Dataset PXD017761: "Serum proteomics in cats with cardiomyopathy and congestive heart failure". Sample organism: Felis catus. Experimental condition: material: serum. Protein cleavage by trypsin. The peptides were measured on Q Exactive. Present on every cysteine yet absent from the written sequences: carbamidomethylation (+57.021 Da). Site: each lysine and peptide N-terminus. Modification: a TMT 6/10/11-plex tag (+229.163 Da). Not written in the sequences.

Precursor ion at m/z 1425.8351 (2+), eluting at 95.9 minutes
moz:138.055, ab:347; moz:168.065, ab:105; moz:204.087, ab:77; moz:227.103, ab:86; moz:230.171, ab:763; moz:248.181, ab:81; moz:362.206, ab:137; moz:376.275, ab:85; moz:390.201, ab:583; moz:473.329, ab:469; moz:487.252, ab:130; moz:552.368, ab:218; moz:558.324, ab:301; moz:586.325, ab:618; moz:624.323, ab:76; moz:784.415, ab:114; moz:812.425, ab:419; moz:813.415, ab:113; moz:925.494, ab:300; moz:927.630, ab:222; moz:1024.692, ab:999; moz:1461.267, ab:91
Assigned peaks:
m/z 376.275: y1+ +K
m/z 473.329: y2+ +P
m/z 927.630: y4+ +PK
m/z 1024.692: y5+ +P
m/z 390.201: b1+ +C
m/z 487.252: b2+ +P
m/z 586.325: b3+ +V
m/z 812.425: b5+ +PE
m/z 925.494: b6+ +I
m/z 362.206: a1+
m/z 558.324: a3+
m/z 227.103: int. PE
m/z 552.368: int. PPK
m/z 230.171: cleaved tag
Candidates, best first: {"CPVPEIPGGPSVFIFPPKPK": "fairly high, 90%"}
PTMs: only the fixed ones; Formula: C128[13C]12H219N26[15N]3O31S; Error: +2.5 ppm